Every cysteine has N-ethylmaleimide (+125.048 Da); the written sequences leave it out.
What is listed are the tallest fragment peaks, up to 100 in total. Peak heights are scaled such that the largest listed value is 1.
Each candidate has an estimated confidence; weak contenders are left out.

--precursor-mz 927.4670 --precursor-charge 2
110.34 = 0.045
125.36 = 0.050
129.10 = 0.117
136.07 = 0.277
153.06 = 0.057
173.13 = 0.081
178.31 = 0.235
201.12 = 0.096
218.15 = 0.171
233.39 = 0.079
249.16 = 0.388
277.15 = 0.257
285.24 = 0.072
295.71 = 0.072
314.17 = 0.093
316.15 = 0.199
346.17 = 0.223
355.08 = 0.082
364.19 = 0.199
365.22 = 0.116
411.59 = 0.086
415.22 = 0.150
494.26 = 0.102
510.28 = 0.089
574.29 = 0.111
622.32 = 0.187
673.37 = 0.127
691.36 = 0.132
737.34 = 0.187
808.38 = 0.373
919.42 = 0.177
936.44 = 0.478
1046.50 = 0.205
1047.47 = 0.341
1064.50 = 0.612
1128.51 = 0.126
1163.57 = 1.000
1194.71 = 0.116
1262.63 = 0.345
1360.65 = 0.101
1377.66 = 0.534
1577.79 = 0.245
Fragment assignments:
218.15	y2+
365.22	y3+
494.26	y4+
622.32	y5+
737.34	y6+
808.38	y7+
936.44	y8+
1064.50	y9+
1163.57	y10+
1262.63	y11+
1377.66	y12+
1577.79	y14+
277.15	b2+
364.19	b3+
691.36	b6+
129.10	y1-H2O+
201.12	y2-NH3+
919.42	y8-NH3+
1046.50	y9-H2O+
1047.47	y9-NH3+
346.17	b3-H2O+
574.29	b5-H2O+
249.16	a2+
314.17	internal DVV
316.15	internal SLD
415.22	internal SLDV
136.07	immonium Y
Peptide call: LYSLDVVQQADQEFAK - confident, 99%
Monoisotopic mass: 1852.9207 Da | Precursor mass error: -0.7 ppm | Explained intensity: 84% | Cleavages seen: 13 of 15 | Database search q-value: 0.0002 | Observed mass: 1852.919 Da

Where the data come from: Species listed for the study: Yarrowia lipolytica and Rhodotorula toruloides. Sample conditions: strain: IFO0880; material: cells; method: label-free data-dependent acquisition, Orbitrap Fusion Lumos. Enzymatic digestion was performed using trypsin. Fragmentation = HCD.